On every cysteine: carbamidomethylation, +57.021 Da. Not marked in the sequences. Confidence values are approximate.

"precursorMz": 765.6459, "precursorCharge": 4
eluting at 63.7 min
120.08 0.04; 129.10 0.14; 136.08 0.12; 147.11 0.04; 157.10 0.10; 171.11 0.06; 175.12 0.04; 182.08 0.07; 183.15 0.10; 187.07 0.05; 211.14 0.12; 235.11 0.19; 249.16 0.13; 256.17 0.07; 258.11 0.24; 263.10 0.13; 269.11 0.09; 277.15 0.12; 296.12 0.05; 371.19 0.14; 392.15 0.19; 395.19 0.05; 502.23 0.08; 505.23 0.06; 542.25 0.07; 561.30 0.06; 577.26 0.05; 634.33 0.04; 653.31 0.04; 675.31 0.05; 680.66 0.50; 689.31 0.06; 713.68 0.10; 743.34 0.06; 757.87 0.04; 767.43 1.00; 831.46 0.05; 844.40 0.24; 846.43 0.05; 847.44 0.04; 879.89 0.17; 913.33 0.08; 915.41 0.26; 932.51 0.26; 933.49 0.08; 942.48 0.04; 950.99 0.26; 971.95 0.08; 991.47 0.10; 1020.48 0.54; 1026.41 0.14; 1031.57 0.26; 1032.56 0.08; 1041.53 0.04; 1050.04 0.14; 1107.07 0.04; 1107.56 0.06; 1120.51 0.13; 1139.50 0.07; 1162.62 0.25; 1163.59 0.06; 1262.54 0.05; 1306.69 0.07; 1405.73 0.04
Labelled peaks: 136.08 (imm Y), 175.12 (y1), 249.16 (a2), 277.15 (b2), 634.33 (y16+++), 942.48 (y16-NH3++), 950.99 (y16++), 1041.53 (b10-NH3), 1050.04 (y18++), 1163.59 (y20++)
Best match: LYLEGTGINPTPVDLHEQQLSLNQHSR
Reliability: very likely
Close rivals: nothing close
Molecular formula: C133H211N39O44; Precursor mass error: +2.4 ppm; Intensity explained: 12%

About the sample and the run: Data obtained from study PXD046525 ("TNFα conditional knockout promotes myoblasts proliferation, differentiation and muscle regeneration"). Organism(s): Mus musculus. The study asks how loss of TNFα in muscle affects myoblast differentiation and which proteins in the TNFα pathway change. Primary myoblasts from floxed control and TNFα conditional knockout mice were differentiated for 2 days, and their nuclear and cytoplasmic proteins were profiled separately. Conditions of this sample: material: primary myoblasts; genotype: floxed control (Tnf flox); time: 2 days differentiation; extract: cytoplasmic protein fraction. Proteolytic enzyme: trypsin. MS instrument: Orbitrap Exploris 480 | fragmentation: HCD.